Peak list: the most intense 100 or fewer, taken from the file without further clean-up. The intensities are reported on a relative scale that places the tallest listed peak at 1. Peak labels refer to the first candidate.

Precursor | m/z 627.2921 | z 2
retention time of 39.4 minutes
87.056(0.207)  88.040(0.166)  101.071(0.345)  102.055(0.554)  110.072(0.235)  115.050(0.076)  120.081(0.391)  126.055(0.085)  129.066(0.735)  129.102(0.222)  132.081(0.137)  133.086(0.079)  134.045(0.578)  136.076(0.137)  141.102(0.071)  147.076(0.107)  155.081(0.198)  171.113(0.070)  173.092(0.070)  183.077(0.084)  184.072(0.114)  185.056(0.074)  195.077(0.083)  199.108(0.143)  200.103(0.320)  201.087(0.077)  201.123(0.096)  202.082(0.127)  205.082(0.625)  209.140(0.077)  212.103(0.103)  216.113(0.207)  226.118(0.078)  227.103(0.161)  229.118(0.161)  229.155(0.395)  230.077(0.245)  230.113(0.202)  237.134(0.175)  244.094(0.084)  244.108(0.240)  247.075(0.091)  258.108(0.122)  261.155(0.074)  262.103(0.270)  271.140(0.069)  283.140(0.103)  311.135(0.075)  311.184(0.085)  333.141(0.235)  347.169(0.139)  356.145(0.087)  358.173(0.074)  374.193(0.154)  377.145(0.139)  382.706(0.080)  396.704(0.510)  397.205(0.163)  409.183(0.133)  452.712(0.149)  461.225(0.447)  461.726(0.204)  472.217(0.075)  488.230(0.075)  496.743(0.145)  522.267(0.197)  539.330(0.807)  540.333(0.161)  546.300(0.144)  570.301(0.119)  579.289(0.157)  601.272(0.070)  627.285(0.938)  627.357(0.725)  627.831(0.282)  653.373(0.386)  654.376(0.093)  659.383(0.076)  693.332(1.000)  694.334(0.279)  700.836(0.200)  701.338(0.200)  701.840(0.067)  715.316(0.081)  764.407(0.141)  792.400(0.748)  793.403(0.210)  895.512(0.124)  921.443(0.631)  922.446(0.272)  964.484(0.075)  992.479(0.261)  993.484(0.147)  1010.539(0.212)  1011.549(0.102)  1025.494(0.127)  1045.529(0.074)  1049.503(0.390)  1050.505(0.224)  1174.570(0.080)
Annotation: 134.045 -> y_1 +D, 205.082 -> y_2 +A, 262.103 -> y_3 +G, 333.141 -> y_4 +A, 237.134 -> b_2 +HV, 409.183 -> b_4 +GD, 522.267 -> b_5 +L, 579.289 -> b_6 +G, 693.332 -> b_7 +N, 347.169 -> b_7(2+), 792.400 -> b_8 +V, 396.704 -> b_8(2+), 921.443 -> b_9 +E, 461.225 -> b_9(2+), 992.479 -> b_10 +A, 496.743 -> b_10(2+), 1049.503 -> b_11 +G, 244.094 -> y_3-18, 452.712 -> b_9-17(2+), 488.230 -> b_10-17(2+), 209.140 -> a_2, 764.407 -> a_8, 964.484 -> a_10, 200.103 -> internal-AGA, 258.108 -> internal-EAG, 271.140 -> internal-GNV, 87.056 -> immonium N, 88.040 -> immonium D, 102.055 -> immonium E, 110.072 -> immonium H, 397.205 -> b_8(2+) M+1, 461.726 -> b_9(2+) M+1, 694.334 -> b_7 M+1, 793.403 -> b_8 M+1, 922.446 -> b_9 M+1, 993.484 -> b_10 M+1, 1050.505 -> b_11 M+1
Match: HVGDLGNVEAGAD, 99%
Modifications: none | Formula: C51H80N16O21 | Explained intensity: 48% | Bonds covered: 10 of 12 | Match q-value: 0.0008 | Specificity: one end was not made by the enzyme | Order not fixed by the main ion series: H1-V2, G3-D4

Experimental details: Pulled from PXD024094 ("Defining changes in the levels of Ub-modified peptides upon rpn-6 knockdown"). Species sampled: Caenorhabditis elegans. Conditions of this sample: material: whole worms; genotype: wild type; time: day 5 of adulthood; extract: diGly (K-ε-GG) peptide enrichment; treatment: rpn-6 RNAi. For digestion, trypsin was used. Mass spectrometer: Q Exactive HF. Fragmentation method: HCD.